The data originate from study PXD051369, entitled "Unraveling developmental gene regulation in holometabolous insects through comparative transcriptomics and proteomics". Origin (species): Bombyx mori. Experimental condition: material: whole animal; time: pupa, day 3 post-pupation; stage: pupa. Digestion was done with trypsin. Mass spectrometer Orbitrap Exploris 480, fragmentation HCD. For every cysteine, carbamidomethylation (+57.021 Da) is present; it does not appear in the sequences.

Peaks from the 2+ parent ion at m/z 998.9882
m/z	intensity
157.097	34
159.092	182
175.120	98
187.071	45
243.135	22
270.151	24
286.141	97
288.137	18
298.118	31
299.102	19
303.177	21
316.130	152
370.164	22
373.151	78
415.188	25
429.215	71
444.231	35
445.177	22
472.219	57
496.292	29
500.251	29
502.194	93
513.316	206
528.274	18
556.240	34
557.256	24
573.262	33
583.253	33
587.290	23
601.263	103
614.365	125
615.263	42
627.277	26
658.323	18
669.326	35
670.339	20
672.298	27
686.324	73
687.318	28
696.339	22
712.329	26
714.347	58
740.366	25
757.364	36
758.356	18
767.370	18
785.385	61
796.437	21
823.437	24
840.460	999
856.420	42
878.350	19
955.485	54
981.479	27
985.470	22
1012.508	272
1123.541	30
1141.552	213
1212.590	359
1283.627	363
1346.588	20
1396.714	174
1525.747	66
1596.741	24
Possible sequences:
- VGEWELAAEGDPETPLQR | high
Modifications: none | Molecular formula: C87H133N23O31 | Calculated monoisotopic mass: 1995.9538 Da | Backbone bonds with an ion: 14 of 17 | Protein: Dynactin subunit 2 (101735731, A0A8R1WKY0) | Taxon: Bombyx mori | Precursor neutral mass: 1995.962 Da
Peak assignments:
157.097	34	b_2
159.092	182	immonium W
175.120	98	y_1
187.071	45	int(GE)
243.135	22	int(EL)
270.151	24	unknown
286.141	97	b_3
288.137	18	int(EW-28)
298.118	31	int(EW-18)
299.102	19	unknown
303.177	21	y_2
316.130	152	int(EW)
370.164	22	unknown
373.151	78	int(GEW)
415.188	25	unknown
429.215	71	int(WEL)
444.231	35	unknown
445.177	22	unknown
472.219	57	b_4
496.292	29	y_4-17
500.251	29	int(WELA)
502.194	93	int(GEWE)
513.316	206	y_4
528.274	18	unknown
556.240	34	unknown
557.256	24	unknown
573.262	33	unknown
583.253	33	b_5-18
587.290	23	unknown
601.263	103	b_5
614.365	125	y_5
615.263	42	unknown
627.277	26	unknown
658.323	18	unknown
669.326	35	unknown
670.339	20	unknown
672.298	27	unknown
686.324	73	unknown
687.318	28	unknown
696.339	22	b_6-18
712.329	26	unknown
714.347	58	b_6
740.366	25	unknown
757.364	36	unknown
758.356	18	unknown
767.370	18	b_7-18
785.385	61	b_7
796.437	21	unknown
823.437	24	y_7-17
840.460	999	y_7
856.420	42	b_8
878.350	19	unknown
955.485	54	y_8
981.479	27	unknown
985.470	22	b_9
1012.508	272	y_9
1123.541	30	y_10-18
1141.552	213	y_10
1212.590	359	y_11
1283.627	363	y_12
1346.588	20	unknown
1396.714	174	y_13
1525.747	66	y_14
1596.741	24	unknown